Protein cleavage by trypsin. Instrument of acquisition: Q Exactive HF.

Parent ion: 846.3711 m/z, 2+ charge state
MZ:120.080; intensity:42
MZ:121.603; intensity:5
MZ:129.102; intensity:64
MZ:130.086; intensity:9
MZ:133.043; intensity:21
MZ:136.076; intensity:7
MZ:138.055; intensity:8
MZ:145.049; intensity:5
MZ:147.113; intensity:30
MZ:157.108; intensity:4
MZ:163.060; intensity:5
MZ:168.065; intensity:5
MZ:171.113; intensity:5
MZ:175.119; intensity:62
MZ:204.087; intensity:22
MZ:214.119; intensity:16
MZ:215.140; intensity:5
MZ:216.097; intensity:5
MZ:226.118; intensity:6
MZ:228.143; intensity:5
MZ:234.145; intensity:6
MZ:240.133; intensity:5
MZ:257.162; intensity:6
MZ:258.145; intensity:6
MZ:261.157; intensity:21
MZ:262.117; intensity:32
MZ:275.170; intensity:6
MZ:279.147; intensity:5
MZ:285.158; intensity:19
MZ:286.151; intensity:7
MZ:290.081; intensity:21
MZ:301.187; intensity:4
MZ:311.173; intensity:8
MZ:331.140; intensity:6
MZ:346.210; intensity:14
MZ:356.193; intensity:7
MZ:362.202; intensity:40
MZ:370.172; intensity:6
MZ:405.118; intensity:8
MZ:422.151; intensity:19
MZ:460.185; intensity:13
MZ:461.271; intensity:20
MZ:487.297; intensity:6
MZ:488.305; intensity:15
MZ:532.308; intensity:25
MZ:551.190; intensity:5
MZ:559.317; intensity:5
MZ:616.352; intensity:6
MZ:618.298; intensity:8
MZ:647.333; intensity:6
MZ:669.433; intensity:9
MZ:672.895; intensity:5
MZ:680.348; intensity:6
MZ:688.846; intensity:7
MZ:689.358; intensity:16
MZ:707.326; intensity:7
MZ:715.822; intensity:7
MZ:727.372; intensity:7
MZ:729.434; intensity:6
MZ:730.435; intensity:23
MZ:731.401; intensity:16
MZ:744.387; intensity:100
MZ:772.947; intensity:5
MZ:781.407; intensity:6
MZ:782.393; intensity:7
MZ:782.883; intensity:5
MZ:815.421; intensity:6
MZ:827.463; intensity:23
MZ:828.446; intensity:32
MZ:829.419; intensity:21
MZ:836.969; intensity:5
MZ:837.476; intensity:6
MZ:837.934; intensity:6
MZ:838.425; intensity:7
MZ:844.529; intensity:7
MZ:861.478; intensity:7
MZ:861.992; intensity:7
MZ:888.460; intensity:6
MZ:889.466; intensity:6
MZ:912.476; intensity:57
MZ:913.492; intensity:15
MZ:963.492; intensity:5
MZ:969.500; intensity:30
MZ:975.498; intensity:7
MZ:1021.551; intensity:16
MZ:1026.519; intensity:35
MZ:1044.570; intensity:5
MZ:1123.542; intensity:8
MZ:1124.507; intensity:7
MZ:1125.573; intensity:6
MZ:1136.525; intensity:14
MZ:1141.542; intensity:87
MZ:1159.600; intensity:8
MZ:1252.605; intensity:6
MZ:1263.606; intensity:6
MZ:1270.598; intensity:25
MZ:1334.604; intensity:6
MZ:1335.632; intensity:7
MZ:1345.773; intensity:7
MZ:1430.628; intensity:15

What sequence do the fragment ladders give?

Taking the precursor at m/z 846.3711 with its charge of 2+, we get a neutral mass of 1690.728 Da.

The y ladder begins at 19.018 (water plus a proton) and is read from the C-terminus:
y1 147.113: +128.095 = K
y2 261.157: +114.044 = N
y3 362.202: +101.045 = T
y4 461.271: +99.069 = V
y5 532.308: +71.037 = A
y6 647.333: +115.025 = D
y7 744.387: +97.054 = P
y8 815.421: +71.034 = A
y9 912.476: +97.055 = P
y10 969.500: +57.024 = G
y11 1026.519: +57.019 = G
y12 1141.542: +115.023 = tentatively D
y13 1270.598: +129.056 = E
y14 1430.628: +160.030 = C(+57.02)
Last y ion to MH+: 261.11 = a gap that fits F + N (order open)

The b-ion series, read from the N-terminus, with a start of 1.007 (one proton):
b2 262.117: +261.110 = a gap that fits F + N (order open)
b3 422.151: +160.034 = C(+57.02)
b4 551.190: +129.039 = E

The steps fix <gap 261.110>C[+57.0215]E<gap 115.023>GGPAPDAVTNK, where a mass stands for residues that they leave open.

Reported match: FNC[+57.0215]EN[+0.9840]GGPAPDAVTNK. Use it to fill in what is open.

FN weighs 261.111, for the gap of 261.110.
N[+0.9840] weighs 115.027, for the gap of 115.023.
The peptide's calculated mass is 1690.726 Da.

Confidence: 99%
Ion assignments:
immonium F	120.080
y1-H2O	129.102
y1-NH3	130.086
immonium C(cam)	133.043
y1	147.113
AV internal	171.113
TN internal	216.097
GPA internal	226.118
y2	261.157
b2	262.117
C[+57.0215]E internal	290.081
y3	362.202
b3-NH3	405.118
b3	422.151
y4	461.271
y5	532.308
b4	551.190
y6	647.333
y14 2+	715.822
y7	744.387
y8	815.421
y9	912.476
y10	969.500
y11	1026.519
y12-H2O	1123.542
y12-NH3	1124.507
y12	1141.542
y13	1270.598
y14	1430.628